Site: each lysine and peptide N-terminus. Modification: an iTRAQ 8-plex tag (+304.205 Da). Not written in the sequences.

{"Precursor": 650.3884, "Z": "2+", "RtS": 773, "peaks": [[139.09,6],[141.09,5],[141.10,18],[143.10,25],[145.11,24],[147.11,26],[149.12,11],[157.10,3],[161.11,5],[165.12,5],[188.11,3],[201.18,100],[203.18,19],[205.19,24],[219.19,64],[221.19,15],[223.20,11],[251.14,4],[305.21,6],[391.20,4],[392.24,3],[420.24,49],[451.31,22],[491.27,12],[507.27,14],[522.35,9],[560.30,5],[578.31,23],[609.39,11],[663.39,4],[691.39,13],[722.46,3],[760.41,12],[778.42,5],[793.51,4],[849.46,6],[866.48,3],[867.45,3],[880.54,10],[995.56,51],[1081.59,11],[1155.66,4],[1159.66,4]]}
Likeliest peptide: DASLSAK
Certainty: 0.50
Next best: DASISAK (0.50)
Neutral mass: 1298.762 Da
Explained peaks, taking the likeliest candidate: tag ion at 305.21, a1+ at 392.24, b1+ at 420.24, y1+ at 451.31, b2+ at 491.27, y2+ at 522.35, b3-H2O+ at 560.30, b3+ at 578.31, y3+ at 609.39, a4+ at 663.39, b4+ at 691.39, y4+ at 722.46, b5-H2O+ at 760.41, b5+ at 778.42, b6+ at 849.46, y6+ at 880.54

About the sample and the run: The sample comes from Acanthochromis polyacanthus. Sample details: material: whole brain; time: juvenile, 5 weeks old; extract: protein, tryptic peptides, SCX fractionated; mixed channels: control and elevated CO2 (short-term, long-term, inter-generational) for sensitive and tolerant parental phenotypes. Digested with trypsin. MS instrument: Q Exactive HF.